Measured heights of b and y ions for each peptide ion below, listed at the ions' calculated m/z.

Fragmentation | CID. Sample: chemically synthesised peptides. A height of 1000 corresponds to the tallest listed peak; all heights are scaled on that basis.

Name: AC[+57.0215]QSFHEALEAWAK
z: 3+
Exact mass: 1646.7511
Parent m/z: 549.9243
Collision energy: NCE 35
# mass	I(rel)	label
1288.632	1	y11
1244.536	2	b11
1201.600	3	y10
1173.499	1	b10
1054.532	8	y9
1044.457	6	b9
931.373	23	b8
917.473	38	y8
860.336	4	b7
788.864	112	y13^2+
788.430	112	y7
751.330	13	b13^2+
731.293	13	b6
717.393	102	y6
715.812	107	b12^2+
708.849	1000	y12^2+
644.820	188	y11^2+
622.772	10	b11^2+
604.309	100	y5
601.304	86	y10^2+
594.234	18	b5
587.253	30	b10^2+
527.769	86	y9^2+
522.732	62	b9^2+
475.266	60	y4
466.190	66	b8^2+
459.240	9	y8^2+
447.166	25	b4
430.671	32	b7^2+
404.229	15	y3
366.150	17	b6^2+
360.134	22	b3
359.200	13	y6^2+
302.658	4	y5^2+
232.075	129	b2
218.150	9	y2
159.094	1	Imm-W

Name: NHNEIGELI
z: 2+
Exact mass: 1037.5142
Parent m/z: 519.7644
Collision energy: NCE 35
# mass	I(rel)	label
924.479	1	y8
907.427	323	b8
794.343	602	b7
787.420	7	y7
673.377	2	y6
665.300	34	b6
608.279	174	b5
544.334	34	y5
495.195	42	b4
462.743	38	y8^2+
454.217	1000	b8^2+
431.250	130	y4
397.675	87	b7^2+
374.229	16	y3
366.152	3	b3
333.154	2	b6^2+
252.109	8	b2
248.101	1	b4^2+
245.186	251	y2

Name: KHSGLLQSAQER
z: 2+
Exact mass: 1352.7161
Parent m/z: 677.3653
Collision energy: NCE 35
# mass	I(rel)	label
1225.628	17	y11
1179.612	21	b11
1088.569	244	y10
1050.569	5	b10
1001.537	116	y9
944.516	17	y8
922.510	11	b9
851.473	12	b8
831.432	76	y7
764.441	22	b7
718.348	65	y6
636.383	51	b6
613.318	1000	y11^2+
590.309	63	b11^2+
590.289	63	y5
544.788	6	y10^2+
525.788	2	b10^2+
523.299	23	b5
503.257	14	y4
501.272	2	y9^2+
461.759	1	b9^2+
432.220	9	y3
426.240	1	b8^2+
416.220	3	y7^2+
410.215	3	b4
353.193	7	b3
304.162	5	y2
266.161	31	b2

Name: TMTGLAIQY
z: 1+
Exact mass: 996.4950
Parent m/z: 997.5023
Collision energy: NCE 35
# mass	I(rel)	label
896.455	7	y8
816.428	829	b8
765.414	376	y7
688.370	1000	b7
664.366	67	y6
607.345	37	y5
575.286	427	b6
504.249	69	b5
494.261	142	y4
423.224	74	y3
391.165	13	b4
334.143	10	b3
310.140	96	y2

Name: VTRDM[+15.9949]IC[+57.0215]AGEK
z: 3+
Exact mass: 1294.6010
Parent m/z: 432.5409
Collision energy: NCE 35
# mass	I(rel)	label
1020.460	2	b9
963.439	2	b8
939.391	4	y8
892.402	6	b7
824.364	6	y7
732.371	77	b6
677.329	58	y6
619.287	128	b5
598.774	1000	y10^2+
575.255	57	b10^2+
564.245	493	y5
548.250	386	y9^2+
510.734	12	b9^2+
482.223	44	b8^2+
472.251	34	b4
470.199	26	y8^2+
446.704	67	b7^2+
412.686	67	y7^2+
404.214	342	y4
366.689	110	b6^2+
357.224	49	b3
339.168	48	y6^2+
333.177	104	y3
310.147	71	b5^2+
282.626	90	y5^2+
276.155	11	y2
236.629	13	b4^2+
201.123	51	b2
179.116	4	b3^2+
167.092	1	y3^2+
147.113	26	y1
138.581	8	y2^2+

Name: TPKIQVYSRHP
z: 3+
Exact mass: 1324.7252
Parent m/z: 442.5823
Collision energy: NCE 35
# mass	I(rel)	label
1127.632	1	y9
1073.610	20	b9
999.537	3	y8
917.509	3	b8
886.453	9	y7
830.477	13	b7
758.394	86	y6
667.414	306	b6
659.326	490	y5
612.846	205	y10^2+
605.838	1000	b10^2+
568.345	214	b5
564.320	785	y9^2+
537.309	138	b9^2+
500.272	116	y8^2+
496.263	658	y4
459.258	8	b8^2+
443.730	1	y7^2+
415.742	53	b7^2+
409.231	635	y3
379.701	98	y6^2+
334.211	86	b6^2+
330.167	238	y5^2+
327.203	29	b3
284.676	54	b5^2+
253.130	25	y2
248.635	42	y4^2+
220.647	6	b4^2+
199.108	111	b2
164.105	1	b3^2+
127.068	2	y2^2+

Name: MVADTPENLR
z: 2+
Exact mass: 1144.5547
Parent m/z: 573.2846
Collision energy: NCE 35
# mass	I(rel)	label
1014.521	36	y9
971.450	39	b9
915.453	1000	y8
858.366	21	b8
844.416	291	y7
744.323	21	b7
729.389	289	y6
628.341	719	y5
615.281	11	b6
531.289	58	y4
518.228	340	b5
507.764	86	y9^2+
458.230	73	y8^2+
422.712	11	y7^2+
417.180	144	b4
402.246	40	y3
365.198	20	y6^2+
302.153	115	b3
288.203	85	y2
231.116	321	b2
175.119	44	y1

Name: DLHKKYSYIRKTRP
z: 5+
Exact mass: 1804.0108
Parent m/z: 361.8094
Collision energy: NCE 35
# mass	I(rel)	label
872.462	1	b7
785.430	1	b6
770.500	1	y6
767.430	2	b12^2+
657.415	3	y5
656.380	8	y10^2+
652.859	1	b10^2+
622.367	2	b5
592.333	54	y9^2+
526.307	42	y12^3+
518.267	33	b8^2+
510.801	67	y8^2+
501.314	19	y4
494.272	42	b4
480.621	44	y11^3+
478.273	127	b11^3+
467.285	76	y7^2+
437.923	25	y10^3+
436.735	25	b7^2+
395.224	1000	y9^3+
393.219	25	b6^2+
385.753	233	y6^2+
373.219	31	y3
366.177	27	b3
340.870	112	y8^3+
329.211	204	y5^2+
311.859	20	y7^3+
311.687	20	b5^2+
291.492	9	b7^3+
272.172	41	y2
262.482	3	b6^3+
257.505	12	y6^3+
251.161	30	y4^2+
229.118	21	b2
219.810	2	y5^3+
208.127	1	b5^3+
187.113	11	y3^2+
165.429	2	b4^3+
116.071	28	y1

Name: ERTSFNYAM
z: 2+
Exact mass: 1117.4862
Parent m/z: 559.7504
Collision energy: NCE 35
# mass	I(rel)	label
989.451	62	y8
969.442	508	b8
898.405	333	b7
833.350	30	y7
735.342	99	b6
732.302	18	y6
645.270	13	y5
621.299	57	b5
498.202	42	y4
495.229	16	y8^2+
485.225	1000	b8^2+
474.231	19	b4
449.706	162	b7^2+
387.199	20	b3
384.159	63	y3
368.175	4	b6^2+
311.153	2	b5^2+
286.151	22	b2
221.095	159	y2

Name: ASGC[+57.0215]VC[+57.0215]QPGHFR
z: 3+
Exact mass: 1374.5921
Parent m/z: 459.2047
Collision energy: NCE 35
# mass	I(rel)	label
917.360	1	b9
901.410	11	y7
763.286	11	b7
741.379	15	y6
652.785	296	y11^2+
635.228	11	b6
613.320	74	y5
609.269	1000	y10^2+
601.247	18	b11^2+
580.758	211	y9^2+
527.713	5	b10^2+
516.268	21	y4
500.743	361	y8^2+
475.197	38	b5
451.208	291	y7^2+
376.129	62	b4
371.193	11	y6^2+
322.187	19	y2
307.164	49	y5^2+
230.127	4	y3^2+
216.098	7	b3
175.119	15	y1
159.076	85	b2

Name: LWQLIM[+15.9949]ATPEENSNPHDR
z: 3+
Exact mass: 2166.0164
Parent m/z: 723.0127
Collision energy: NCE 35
# mass	I(rel)	label
1643.773	1	b14
1626.718	4	y14
1442.698	1	b12
1328.656	4	b11
1295.561	3	y11
1199.613	3	b10
1194.513	78	y10
1097.461	6	y9
1070.570	4	b9
1027.473	12	y17^2+
973.518	65	b8
968.418	7	y8
939.446	22	b16^2+
934.434	1000	y16^2+
872.470	85	b7
870.404	582	y15^2+
839.375	21	y7
813.862	710	y14^2+
801.433	81	b6
757.320	612	y13^2+
683.803	269	y12^2+
654.397	153	b5
648.284	252	y11^2+
638.300	22	y5
597.760	281	y10^2+
549.234	19	y9^2+
541.313	163	b4
524.258	80	y4
484.713	8	y8^2+
428.229	183	b3
427.205	4	y3
420.191	3	y7^2+
319.654	9	y5^2+
300.171	176	b2
290.146	9	y2
262.632	7	y4^2+
214.106	1	y3^2+